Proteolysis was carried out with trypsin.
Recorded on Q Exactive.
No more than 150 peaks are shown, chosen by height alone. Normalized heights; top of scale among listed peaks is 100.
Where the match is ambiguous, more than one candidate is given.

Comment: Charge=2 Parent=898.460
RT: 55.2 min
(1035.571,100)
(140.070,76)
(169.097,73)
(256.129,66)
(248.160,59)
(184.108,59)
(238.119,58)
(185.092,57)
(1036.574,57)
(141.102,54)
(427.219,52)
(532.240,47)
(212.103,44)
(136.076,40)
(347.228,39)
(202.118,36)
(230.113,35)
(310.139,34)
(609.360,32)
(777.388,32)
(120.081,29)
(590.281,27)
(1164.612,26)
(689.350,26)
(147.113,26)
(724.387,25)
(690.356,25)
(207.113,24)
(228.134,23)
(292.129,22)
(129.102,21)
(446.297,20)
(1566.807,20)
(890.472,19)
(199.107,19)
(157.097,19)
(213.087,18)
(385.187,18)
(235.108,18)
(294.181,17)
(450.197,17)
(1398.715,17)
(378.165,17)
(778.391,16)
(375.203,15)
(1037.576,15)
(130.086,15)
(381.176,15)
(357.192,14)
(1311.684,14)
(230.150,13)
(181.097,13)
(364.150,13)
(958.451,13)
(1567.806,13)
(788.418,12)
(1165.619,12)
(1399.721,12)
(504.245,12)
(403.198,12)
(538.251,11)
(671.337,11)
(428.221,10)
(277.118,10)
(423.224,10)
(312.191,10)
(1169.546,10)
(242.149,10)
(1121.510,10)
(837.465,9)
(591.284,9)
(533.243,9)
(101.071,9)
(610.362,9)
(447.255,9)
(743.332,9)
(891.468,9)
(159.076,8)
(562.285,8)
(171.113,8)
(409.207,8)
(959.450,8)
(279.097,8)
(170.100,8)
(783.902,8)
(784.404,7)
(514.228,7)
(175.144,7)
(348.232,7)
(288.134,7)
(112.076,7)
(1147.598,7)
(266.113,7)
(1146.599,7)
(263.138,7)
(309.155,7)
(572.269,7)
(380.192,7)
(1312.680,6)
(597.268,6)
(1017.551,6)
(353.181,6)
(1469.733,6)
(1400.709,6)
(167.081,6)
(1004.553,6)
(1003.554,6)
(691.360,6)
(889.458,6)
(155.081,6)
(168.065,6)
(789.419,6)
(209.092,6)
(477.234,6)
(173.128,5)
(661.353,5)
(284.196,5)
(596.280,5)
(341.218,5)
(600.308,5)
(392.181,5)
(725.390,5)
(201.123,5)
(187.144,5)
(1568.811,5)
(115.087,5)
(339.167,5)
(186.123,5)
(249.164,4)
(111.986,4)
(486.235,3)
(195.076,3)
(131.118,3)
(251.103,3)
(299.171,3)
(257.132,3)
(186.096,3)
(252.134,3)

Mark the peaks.
147.113 (y1 +K), 248.160 (y2 +T), 347.228 (y3 +V), 446.297 (y4 +V), 609.360 (y5 +Y), 724.387 (y6 +D), 837.465 (y7 +I), 1035.571 (y9 +PT), 1164.612 (y10 +E), 1311.684 (y11 +F), 1398.715 (y12 +S), 1566.807 (y14 +PA), 783.902 (y14(2+)), 230.113 (b2 +QT), 129.102 (y1-H2O), 130.086 (y1-NH3), 230.150 (y2-H2O), 1146.599 (y10-H2O), 1147.598 (y10-NH3), 212.103 (b2-H2O), 213.087 (b2-NH3), 309.155 (b3-H2O), 310.139 (b3-NH3), 380.192 (b4-H2O), 381.176 (b4-NH3), 743.332 (b7-H2O), 1169.546 (b11-H2O), 101.071 (a1), 202.118 (a2), 299.171 (a3), 889.458 (prec-H2O(2+)), 238.119 (int(PAS-H2O)), 256.129 (int(PAS)), 294.181 (int(PTI-H2O)), 312.191 (int(PTI)), 364.150 (int(SFE)), 378.165 (int(DYV)), 392.181 (int(IDY)), 403.198 (int(PASF)), 427.219 (int(PTID)), 477.234 (int(DYVV)), 532.240 (int(PASFE)), 590.281 (int(PTIDY)), 689.350 (int(PTIDYV)), 120.081 (F immonium), 136.076 (Y immonium), 249.164 (y2 iso1), 257.132 (int(PAS) iso1), 348.232 (y3 iso1), 428.221 (int(PTID) iso1), 533.243 (int(PASFE) iso1), 591.284 (int(PTIDY) iso1), 610.362 (y5 iso1), 725.390 (y6 iso1), 784.404 (y14(2+) iso1), 1036.574 (y9 iso1), 1037.576 (y9 iso2), 1165.619 (y10 iso1), 1312.680 (y11 iso1), 1399.721 (y12 iso1), 1567.806 (y14 iso1), 1568.811 (y14 iso2)

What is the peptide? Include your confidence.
{"QTPASFEPTIDYVVTK": "99%"}

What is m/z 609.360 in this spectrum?
Peak at m/z 609.360, assigned y5: the last 5 residues (YVVTK), charge 1+.

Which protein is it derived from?
Carbamoyl phosphate synthase large chain (carB, Q31QC6), residues 343 to 358.